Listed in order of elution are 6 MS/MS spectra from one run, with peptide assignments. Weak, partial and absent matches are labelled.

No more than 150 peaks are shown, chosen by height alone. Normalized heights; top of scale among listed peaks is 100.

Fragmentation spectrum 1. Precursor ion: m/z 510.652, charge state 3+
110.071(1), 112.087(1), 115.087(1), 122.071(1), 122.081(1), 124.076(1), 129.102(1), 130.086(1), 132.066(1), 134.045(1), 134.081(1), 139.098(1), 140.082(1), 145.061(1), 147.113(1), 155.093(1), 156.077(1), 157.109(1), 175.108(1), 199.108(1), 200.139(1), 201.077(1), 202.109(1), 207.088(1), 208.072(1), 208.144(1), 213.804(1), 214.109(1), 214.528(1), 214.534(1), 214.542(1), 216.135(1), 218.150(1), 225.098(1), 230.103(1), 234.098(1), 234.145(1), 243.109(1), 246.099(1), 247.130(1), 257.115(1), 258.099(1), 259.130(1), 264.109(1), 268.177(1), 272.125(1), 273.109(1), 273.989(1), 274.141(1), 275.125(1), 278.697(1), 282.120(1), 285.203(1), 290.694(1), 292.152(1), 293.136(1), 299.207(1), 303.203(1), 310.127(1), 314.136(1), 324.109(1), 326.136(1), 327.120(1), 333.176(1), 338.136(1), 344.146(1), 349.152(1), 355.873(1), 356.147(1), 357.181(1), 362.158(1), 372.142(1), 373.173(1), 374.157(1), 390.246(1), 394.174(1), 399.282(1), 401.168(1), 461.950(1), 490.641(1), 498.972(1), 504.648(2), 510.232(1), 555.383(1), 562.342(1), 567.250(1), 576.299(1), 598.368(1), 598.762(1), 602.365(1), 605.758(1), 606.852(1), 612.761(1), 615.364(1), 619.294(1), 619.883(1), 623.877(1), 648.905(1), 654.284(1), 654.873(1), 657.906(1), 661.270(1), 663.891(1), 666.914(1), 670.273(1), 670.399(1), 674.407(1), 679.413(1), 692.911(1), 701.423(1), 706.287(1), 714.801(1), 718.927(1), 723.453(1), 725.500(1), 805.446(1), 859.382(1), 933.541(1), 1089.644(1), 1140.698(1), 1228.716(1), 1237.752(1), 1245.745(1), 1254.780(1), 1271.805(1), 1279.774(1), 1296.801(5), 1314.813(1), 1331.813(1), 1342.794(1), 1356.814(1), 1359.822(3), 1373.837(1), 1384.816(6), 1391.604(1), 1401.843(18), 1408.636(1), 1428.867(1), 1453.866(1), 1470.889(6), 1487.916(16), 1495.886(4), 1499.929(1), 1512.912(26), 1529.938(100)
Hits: no reliable match

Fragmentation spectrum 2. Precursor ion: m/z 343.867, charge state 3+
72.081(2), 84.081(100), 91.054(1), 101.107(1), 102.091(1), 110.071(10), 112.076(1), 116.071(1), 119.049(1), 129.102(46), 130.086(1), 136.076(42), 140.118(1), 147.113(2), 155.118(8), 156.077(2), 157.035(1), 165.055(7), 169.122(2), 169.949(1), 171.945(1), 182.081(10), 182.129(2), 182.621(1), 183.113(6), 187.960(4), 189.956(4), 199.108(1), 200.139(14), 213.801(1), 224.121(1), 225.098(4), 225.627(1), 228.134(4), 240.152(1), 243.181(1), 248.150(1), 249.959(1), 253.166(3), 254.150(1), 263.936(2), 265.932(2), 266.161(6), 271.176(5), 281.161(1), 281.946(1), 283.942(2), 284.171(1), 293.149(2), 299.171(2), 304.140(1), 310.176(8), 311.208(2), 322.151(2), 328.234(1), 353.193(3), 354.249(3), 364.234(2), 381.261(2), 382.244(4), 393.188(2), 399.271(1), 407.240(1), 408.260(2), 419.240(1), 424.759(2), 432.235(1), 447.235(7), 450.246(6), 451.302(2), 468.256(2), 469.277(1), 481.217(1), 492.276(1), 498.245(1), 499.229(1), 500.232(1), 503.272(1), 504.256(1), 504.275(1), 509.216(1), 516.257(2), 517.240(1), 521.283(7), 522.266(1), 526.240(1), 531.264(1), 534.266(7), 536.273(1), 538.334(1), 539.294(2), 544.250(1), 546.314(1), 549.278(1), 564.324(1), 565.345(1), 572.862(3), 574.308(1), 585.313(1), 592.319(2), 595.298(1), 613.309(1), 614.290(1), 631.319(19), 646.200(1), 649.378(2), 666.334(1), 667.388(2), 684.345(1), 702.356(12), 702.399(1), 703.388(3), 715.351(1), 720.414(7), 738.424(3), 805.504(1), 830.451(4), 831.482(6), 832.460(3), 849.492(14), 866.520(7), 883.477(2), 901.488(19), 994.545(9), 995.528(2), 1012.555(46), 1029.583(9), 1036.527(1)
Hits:
#1 KAKAPSHKY [0.99]
Labelled peaks: 84.08 (immonium K-NH3), 136.08 (immonium Y), 901.49 (y8+), 631.32 (y5+), 200.14 (b2+), 702.36 (y6+), 182.08 (y1+), 110.07 (immonium H), 1029.58 (prec+), 310.18 (y2+), 720.41 (b7+), 447.24 (y3+), 534.27 (y4+), 831.48 (b8-NH3+), 183.11 (b2-NH3+), 450.25 (internal PSHK), 271.18 (internal AKA), 830.45 (y7+), 382.24 (b4-NH3+), 703.39 (b7-NH3+), 353.19 (internal SHK), 883.48 (y8-H2O+), 182.13 (b2-H2O+), 424.76 (b8++), 393.19 (internal APSH), 311.21 (b3-NH3+), 381.26 (b4-H2O+), 516.26 (y4-H2O+), 293.15 (y2-NH3+), 322.15 (internal PSH), 101.11 (a1+), 613.31 (y5-H2O+), 240.15 (b5-NH3++), 304.14 (internal PSH-H2O), 684.35 (y6-H2O+), 224.12 (y3++), 328.23 (b3+), 399.27 (b4+), 702.40 (b7-H2O+), 614.29 (y5-NH3+), 517.24 (y4-NH3+), 565.35 (b6-H2O+)

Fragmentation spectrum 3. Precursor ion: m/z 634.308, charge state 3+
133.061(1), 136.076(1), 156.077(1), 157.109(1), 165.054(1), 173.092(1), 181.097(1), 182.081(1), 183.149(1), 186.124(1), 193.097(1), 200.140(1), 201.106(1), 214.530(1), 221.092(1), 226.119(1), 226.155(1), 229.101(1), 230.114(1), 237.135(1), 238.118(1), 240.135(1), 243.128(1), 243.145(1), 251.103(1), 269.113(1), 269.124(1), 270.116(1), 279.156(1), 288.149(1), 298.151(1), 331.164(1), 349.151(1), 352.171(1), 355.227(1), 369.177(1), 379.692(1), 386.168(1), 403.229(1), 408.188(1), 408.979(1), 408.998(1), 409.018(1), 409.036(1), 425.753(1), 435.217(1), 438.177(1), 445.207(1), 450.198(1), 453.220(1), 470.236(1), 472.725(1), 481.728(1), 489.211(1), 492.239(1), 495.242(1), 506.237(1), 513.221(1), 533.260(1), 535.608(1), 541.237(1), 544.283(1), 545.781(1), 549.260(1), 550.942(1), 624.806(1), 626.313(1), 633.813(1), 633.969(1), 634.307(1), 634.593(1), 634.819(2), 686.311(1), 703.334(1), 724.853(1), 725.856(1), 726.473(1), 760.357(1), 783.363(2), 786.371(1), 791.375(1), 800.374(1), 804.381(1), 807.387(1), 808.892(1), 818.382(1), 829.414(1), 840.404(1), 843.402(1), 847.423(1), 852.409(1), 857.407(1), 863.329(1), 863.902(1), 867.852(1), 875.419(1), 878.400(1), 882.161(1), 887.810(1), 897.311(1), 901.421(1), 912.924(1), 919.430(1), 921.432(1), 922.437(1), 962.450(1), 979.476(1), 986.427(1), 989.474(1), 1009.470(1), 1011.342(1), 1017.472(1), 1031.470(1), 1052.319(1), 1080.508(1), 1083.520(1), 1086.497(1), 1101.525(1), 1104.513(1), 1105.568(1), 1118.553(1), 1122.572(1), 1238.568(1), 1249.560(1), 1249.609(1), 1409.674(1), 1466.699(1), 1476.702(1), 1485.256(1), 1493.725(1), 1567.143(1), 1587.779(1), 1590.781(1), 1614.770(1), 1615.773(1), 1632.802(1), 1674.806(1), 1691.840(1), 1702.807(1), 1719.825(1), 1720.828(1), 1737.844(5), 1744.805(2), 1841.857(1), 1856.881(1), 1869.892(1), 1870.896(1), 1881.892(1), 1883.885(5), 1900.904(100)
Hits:
#1 RMFGGPGTASRPSSSRSY [0.60]
Labelled peaks: 1900.90 (prec+), 783.36 (y7+), 1744.81 (y17+), 1632.80 (b16+), 1118.55 (b11+), 1614.77 (b16-H2O+), 1702.81 (b17-NH3+), 1719.83 (b17+), 807.39 (y16++), 1720.83 (b17+ isotope), 549.26 (b5+), 1466.70 (y15+), 1009.47 (y9-NH3+), 136.08 (immonium Y), 804.38 (b8+), 1101.53 (b11-NH3+), 269.11 (y2+), 634.31 (prec+++), 875.42 (b9+), 182.08 (y1+), 1476.70 (b15+), 703.33 (b7+), 857.41 (b9-H2O+), 686.31 (y6+), 786.37 (b8-H2O+), 922.44 (y8-NH3+), 1691.84 (a17+), 962.45 (b10+), 1409.67 (y14+), 1615.77 (b16-H2O+ isotope), 1080.51 (y10-NH3+), 288.15 (b2+), 724.85 (y15-H2O++), 251.10 (y2-H2O+), 435.22 (b3+), 408.19 (y3-NH3+), 847.42 (a9+), 863.90 (y17-H2O++), 492.24 (b4+), 352.17 (b7++), 472.73 (b10-H2O++), 1238.57 (y12-NH3+), 470.24 (y8++), 481.73 (b10++), 270.12 (y2+ isotope)

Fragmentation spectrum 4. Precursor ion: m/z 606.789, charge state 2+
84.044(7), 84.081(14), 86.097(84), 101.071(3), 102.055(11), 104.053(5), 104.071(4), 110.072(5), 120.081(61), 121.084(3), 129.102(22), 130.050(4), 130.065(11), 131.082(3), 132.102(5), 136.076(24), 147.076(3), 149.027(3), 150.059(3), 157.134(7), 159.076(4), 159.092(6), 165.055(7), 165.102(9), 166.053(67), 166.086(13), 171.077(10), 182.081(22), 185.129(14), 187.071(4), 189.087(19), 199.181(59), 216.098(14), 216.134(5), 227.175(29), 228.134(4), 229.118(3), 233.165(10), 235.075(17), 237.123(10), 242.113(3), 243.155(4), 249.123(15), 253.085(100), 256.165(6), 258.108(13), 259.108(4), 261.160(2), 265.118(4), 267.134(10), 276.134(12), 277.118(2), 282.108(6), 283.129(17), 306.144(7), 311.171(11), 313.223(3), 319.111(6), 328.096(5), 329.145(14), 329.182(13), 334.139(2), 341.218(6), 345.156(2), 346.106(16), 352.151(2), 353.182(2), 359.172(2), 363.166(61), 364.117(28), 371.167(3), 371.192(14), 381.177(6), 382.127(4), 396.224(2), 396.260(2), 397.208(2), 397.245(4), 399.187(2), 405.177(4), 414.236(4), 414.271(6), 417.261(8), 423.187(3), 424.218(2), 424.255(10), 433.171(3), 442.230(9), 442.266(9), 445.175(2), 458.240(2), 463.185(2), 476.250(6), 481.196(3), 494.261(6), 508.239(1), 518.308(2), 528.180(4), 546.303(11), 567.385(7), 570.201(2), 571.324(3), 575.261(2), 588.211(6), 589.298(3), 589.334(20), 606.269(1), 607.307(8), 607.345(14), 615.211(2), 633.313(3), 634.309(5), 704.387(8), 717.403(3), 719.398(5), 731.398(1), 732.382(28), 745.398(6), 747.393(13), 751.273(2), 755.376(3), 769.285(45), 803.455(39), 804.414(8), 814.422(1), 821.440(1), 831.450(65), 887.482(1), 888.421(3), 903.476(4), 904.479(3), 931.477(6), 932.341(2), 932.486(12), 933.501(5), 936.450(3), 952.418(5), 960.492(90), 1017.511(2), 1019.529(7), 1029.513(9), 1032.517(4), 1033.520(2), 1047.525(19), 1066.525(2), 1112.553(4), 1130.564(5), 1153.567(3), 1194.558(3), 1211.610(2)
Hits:
#1 FLREWVESM[Oxidation] [0.99]
Labelled peaks: 253.09 (y2+), 960.49 (b7+), 86.10 (immonium L/I), 166.05 (y1+), 831.45 (b6+), 120.08 (immonium F), 803.46 (a6+), 364.12 (y3-H2O+), 732.38 (b5+), 189.09 (y2-CH4SO+), 1047.53 (b8+), 235.08 (y2-H2O+), 102.06 (immonium E), 546.30 (b4+), 233.17 (a2+), 1029.51 (b8-H2O+), 417.26 (b3+), 704.39 (a5+), 1019.53 (a8+), 84.04 (immonium E-H2O), 159.09 (immonium W), 952.42 (y7+), 104.05 (immonium M), 382.13 (y3+), 121.08 (immonium F isotope), 481.20 (y4+), 229.12 (internal VE), 888.42 (y7-CH4SO+), 463.19 (y4-H2O+), 261.16 (b2+), 518.31 (a4+), 814.42 (b6-NH3+)

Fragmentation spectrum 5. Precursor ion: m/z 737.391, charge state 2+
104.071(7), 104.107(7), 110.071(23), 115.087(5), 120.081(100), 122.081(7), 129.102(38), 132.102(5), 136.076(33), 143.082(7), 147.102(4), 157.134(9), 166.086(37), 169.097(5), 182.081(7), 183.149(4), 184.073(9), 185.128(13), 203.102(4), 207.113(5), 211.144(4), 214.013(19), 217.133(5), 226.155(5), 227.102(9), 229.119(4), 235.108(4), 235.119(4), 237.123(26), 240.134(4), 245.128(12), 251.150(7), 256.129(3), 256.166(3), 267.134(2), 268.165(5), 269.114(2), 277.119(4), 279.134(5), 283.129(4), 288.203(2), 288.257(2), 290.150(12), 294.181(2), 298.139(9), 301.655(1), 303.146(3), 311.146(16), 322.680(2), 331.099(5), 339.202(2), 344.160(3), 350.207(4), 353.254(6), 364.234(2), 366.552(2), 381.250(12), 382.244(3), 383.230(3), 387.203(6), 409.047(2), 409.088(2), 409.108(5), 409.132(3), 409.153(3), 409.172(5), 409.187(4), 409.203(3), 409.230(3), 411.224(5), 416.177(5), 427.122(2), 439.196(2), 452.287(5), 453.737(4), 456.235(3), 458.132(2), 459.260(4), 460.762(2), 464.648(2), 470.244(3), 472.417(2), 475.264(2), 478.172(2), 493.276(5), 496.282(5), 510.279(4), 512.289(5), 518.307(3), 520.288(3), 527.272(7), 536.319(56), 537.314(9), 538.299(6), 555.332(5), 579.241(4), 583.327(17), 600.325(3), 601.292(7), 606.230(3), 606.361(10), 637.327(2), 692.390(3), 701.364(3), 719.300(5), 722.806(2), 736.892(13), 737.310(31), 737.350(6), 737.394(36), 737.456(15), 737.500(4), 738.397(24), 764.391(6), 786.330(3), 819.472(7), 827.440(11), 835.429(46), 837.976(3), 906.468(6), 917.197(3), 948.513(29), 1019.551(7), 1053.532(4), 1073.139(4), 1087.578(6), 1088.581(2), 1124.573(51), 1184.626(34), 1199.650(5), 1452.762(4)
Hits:
#1 AAFPPSKQPEAIAF [0.99]
Labelled peaks: 120.08 (immonium F), 1124.57 (b11+), 166.09 (y1+), 737.39 (prec++), 1184.63 (y11+), 237.12 (y2+), 290.15 (b3+), 827.44 (b8+), 298.14 (internal PEA), 143.08 (b2+), 527.27 (b10++), 538.30 (internal PPSKQ), 1087.58 (y10+), 387.20 (b4+), 411.22 (internal PEAI), 115.09 (a2+), 350.21 (y3+), 1053.53 (b10+), 256.17 (internal AIA), 1088.58 (y10+ isotope)

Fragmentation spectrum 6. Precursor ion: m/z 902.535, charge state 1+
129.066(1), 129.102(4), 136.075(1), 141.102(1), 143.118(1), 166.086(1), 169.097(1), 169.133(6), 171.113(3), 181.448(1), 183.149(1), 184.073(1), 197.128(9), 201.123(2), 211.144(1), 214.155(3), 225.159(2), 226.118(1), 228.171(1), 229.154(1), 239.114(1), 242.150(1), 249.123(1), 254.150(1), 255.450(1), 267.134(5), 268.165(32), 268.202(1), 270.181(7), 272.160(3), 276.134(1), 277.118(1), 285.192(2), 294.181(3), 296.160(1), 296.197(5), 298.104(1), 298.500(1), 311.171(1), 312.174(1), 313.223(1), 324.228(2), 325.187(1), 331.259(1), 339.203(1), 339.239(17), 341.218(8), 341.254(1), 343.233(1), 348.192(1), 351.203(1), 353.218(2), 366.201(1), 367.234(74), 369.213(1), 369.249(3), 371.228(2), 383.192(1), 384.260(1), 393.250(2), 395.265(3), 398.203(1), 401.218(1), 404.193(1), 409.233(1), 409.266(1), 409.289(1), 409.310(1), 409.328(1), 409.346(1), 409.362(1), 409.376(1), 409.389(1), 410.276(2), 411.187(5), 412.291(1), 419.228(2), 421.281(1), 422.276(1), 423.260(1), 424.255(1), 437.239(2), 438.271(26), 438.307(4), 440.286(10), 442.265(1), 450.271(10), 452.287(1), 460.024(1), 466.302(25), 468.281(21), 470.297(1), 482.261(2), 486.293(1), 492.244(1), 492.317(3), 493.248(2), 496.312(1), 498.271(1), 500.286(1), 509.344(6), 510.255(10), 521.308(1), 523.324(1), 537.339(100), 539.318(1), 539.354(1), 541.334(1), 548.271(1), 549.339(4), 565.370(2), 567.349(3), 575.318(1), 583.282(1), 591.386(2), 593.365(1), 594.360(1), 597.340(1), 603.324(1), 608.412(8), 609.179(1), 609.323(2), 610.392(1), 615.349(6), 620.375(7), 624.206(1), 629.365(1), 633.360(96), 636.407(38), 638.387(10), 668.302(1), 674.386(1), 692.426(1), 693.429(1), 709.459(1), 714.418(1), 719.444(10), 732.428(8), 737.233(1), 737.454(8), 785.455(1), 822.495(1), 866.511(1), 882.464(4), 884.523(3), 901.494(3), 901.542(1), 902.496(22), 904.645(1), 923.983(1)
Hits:
#1 VAVPVAVTF [0.99]
Labelled peaks: 537.34 (b6+), 633.36 (y6+), 367.23 (b4+), 636.41 (b7+), 268.17 (internal AVP), 466.30 (b5+), 468.28 (internal PVAVT), 339.24 (a4+), 719.44 (b8-H2O+), 197.13 (internal VP), 732.43 (y7+), 608.41 (a7+), 737.45 (b8+), 270.18 (b3+), 169.13 (internal VP-CO), 509.34 (a6+), 615.35 (y6-H2O+), 267.13 (y2+), 296.20 (internal VPV), 438.31 (a5+), 171.11 (b2+), 884.52 (prec-H2O+), 272.16 (internal AVT), 419.23 (y4-H2O+), 437.24 (y4+), 201.12 (internal VT), 371.23 (internal VAVT), 714.42 (y7-H2O+), 709.46 (a8+), 366.20 (y3+), 785.46 (y8-H2O+), 254.15 (internal AVT-H2O), 143.12 (a2+), 348.19 (y3-H2O+), 166.09 (y1+), 249.12 (y2-H2O+)

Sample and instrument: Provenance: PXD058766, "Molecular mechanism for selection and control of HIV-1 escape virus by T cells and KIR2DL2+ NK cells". Organisms in this study: Homo sapiens and Human immunodeficiency virus 1. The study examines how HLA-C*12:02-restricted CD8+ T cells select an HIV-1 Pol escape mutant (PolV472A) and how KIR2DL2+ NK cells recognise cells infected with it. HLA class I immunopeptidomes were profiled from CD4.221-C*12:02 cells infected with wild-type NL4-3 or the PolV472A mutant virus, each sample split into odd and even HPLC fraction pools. The peptides were analyzed without enzymatic digestion. Analysis was carried out on Q Exactive HF.